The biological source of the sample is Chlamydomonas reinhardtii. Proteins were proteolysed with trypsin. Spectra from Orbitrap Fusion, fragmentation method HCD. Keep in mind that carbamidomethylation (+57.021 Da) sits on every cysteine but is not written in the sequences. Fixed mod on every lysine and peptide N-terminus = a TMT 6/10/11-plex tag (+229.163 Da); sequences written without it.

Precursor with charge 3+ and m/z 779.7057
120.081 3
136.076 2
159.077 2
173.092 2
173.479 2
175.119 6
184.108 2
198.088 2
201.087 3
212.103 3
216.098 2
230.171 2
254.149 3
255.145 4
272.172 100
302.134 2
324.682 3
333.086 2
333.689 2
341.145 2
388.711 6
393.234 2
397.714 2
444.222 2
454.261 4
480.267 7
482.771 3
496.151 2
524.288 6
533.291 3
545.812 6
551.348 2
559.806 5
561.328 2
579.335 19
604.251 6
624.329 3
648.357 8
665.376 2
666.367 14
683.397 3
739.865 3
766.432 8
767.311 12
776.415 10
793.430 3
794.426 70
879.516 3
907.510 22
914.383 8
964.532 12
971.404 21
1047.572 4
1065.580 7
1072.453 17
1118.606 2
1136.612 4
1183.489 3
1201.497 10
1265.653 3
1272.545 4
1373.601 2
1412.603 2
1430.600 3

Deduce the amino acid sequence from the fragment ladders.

Precursor (3+) at m/z 779.7057: neutral mass 2336.095 Da.

y series, read from the C-terminus, beginning at water plus a proton (19.018):
y1 175.119: +156.101 = R
y2 272.172: +97.053 = P
y4 444.222: +172.050 = a mass that would fit D + G
y5 604.251: +160.029 = C(+57.02)
y6 767.311: +163.060 = Y
y7 914.383: +147.072 = F
y8 971.404: +57.021 = G
y9 1072.453: +101.049 = T
y10 1201.497: +129.044 = E
y(n) 1430.600: +229.103 = a mass that would fit Q + T
Between the last y ion and the whole peptide (MH+): 906.50 = a gap, not read here

Stepping through the b ions from the N-terminus, beginning from a proton (1.007):
b1 393.234: +392.227 = Y with the terminal +229.16
b2 480.267: +87.033 = S
b3 579.335: +99.068 = V
b4 666.367: +87.032 = S
b5 794.426: +128.059 = Q
b6 907.510: +113.084 = L/I
b7 964.532: +57.022 = G
b8 1065.580: +101.048 = T
b9 1136.612: +71.032 = A
b10 1265.653: +129.041 = E

Putting the steps together: YSVSQLGTAETGFYC[gap 172.050]PR. This is not a full sequence. I and L are not distinguished.

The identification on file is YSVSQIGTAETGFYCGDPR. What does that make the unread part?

GD weighs 172.048, for the gap of 172.050.
Calculated mass 2336.095 Da; observed 2336.095 Da.

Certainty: 0.99
Labelled peaks: y1 175.12, y2 272.17, y4 444.22, y5 604.25, y6 767.31, y7 914.38, y8 971.40, y9 1072.45, y10 1201.50, y13 1430.60, b1 393.23, b2 480.27, b3 579.34, b4 666.37, b5 794.43, b6 907.51, b7 964.53, b8 1065.58, b9 1136.61, b10 1265.65, y2-NH3 255.15, y10-H2O 1183.49, y13-H2O 1412.60, b3-H2O 561.33, b4-H2O 648.36, b5-H2O 776.42, b8-H2O 1047.57, b9-H2O 1118.61, a5 766.43, a6 879.52, internal GT 159.08, internal TA 173.09, internal SQ-H2O 198.09, internal AE 201.09, internal SQ 216.10, internal TAE 302.13, internal CGD 333.09, internal YCGD 496.15, imm F 120.08, imm Y 136.08, cleaved tag 230.17